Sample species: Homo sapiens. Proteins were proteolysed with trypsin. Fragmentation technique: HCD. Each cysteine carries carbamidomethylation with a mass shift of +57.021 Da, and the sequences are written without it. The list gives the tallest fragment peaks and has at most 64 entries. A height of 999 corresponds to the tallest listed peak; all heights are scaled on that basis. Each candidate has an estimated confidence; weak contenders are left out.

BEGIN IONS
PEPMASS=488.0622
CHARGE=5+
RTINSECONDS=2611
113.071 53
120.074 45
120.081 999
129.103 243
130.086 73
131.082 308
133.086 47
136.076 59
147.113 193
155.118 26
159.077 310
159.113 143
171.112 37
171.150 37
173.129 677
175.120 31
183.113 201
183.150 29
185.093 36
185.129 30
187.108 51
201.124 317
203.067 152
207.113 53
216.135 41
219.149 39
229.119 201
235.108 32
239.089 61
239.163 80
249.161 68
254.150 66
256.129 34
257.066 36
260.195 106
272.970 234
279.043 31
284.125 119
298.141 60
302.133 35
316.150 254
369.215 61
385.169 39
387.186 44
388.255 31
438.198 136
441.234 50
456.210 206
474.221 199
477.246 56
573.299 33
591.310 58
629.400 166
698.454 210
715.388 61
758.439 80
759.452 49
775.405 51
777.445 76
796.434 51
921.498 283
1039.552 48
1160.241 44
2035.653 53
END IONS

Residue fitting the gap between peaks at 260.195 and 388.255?
Difference 128.060, in line with glutamine (Q) (residue mass 128.059).

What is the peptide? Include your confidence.
- ASLDSVFSDKLHSKYELQQIK: 99%

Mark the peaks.
y1: 147.113
y2: 260.195
y3: 388.255
y5: 629.400
y6: 758.439
y7: 921.498
b2: 159.077
b4: 387.186
b5: 474.221
b6: 573.299
y1-H2O: 129.103
y1-NH3: 130.086
b3-H2O: 254.150
b5-H2O: 456.210
a2: 131.082
internal SV-CO: 159.113
internal SL-CO: 173.129
internal SL-H2O: 183.113
internal SV: 187.108
internal SL: 201.124
internal DS: 203.067
internal FS-CO: 207.113
internal SK: 216.135
internal LD: 229.119
internal FS: 235.108
internal DSV-H2O: 284.125
internal SLD-H2O: 298.141
internal DSV: 302.133
internal SLD: 316.150
F immonium: 120.081
Y immonium: 136.076

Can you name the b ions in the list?
b2, b4, b5 and b6.

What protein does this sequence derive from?
Lysine-specific demethylase RSBN1L (RSBN1L, Q6PCB5), residues 733 to 753.

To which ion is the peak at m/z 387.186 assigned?
The peak at m/z 387.186 is b4: the first 4 residues (ASLD), charge 1+.